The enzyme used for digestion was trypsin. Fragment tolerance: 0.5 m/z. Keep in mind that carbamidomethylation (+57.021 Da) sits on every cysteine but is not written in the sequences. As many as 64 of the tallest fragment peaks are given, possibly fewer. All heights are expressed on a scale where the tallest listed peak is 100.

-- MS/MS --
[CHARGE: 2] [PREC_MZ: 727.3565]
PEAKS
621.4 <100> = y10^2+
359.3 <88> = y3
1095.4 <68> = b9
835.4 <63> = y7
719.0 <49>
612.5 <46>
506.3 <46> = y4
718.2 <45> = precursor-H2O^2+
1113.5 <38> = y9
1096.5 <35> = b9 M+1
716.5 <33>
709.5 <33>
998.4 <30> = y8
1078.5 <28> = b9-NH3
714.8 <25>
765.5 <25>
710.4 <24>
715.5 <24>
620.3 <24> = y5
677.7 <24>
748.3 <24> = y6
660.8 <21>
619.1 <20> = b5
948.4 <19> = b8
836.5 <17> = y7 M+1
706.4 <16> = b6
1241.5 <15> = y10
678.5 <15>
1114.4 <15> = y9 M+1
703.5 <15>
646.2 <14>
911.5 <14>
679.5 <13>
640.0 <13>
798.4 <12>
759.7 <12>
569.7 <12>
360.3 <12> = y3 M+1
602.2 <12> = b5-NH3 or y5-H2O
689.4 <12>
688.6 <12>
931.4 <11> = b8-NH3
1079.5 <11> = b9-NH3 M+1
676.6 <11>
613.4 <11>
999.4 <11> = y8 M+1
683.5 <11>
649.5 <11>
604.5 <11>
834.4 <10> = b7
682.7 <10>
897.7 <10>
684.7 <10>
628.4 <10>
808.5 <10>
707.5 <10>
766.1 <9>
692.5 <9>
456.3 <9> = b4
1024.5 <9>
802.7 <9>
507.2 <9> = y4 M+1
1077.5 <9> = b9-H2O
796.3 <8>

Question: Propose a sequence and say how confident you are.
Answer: VLQDYSQNFPSR
Estimated confidence: 99%
Other candidates: none